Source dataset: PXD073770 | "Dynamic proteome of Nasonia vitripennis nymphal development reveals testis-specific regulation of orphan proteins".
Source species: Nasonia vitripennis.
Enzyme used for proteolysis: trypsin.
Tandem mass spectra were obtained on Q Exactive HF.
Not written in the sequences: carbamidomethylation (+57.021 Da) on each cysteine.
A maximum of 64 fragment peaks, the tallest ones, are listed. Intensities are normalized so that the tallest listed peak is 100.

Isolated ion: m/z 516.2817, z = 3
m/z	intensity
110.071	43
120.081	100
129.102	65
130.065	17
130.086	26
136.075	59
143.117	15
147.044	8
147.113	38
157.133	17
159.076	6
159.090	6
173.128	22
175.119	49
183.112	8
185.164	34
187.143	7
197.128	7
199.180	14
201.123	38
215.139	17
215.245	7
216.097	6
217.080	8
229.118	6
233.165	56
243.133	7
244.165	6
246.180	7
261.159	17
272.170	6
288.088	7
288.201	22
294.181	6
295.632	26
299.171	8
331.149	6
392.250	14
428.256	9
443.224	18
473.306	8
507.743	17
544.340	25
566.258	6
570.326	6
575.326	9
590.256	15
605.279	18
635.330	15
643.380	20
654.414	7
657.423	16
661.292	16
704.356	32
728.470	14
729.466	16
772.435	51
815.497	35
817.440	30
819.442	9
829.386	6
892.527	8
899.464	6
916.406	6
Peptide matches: {"TQNVM[+15.9949]AASAIANIVK": "99%"}
Modified residues: oxidation on M5
Matched intensity: 23%
Bond coverage: 10 of 14
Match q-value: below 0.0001
From protein: T-complex protein 1 subunit alpha (100115577, A0A7M7G490)
Organism: Nasonia vitripennis
Observed mass: 1545.823 Da
Residues whose order the peaks leave open: T1-V4, N12-I13
Peak annotations:
* 129.102 = y1-H2O
* 147.113 = y1
* 815.497 = y8
* 130.086 = y1-NH3
* 544.340 = y5
* 443.224 = b4
* 657.423 = y6
* 661.292 = b6
* 590.256 = b5
* 728.470 = y7
* 473.306 = y4
* 246.180 = y2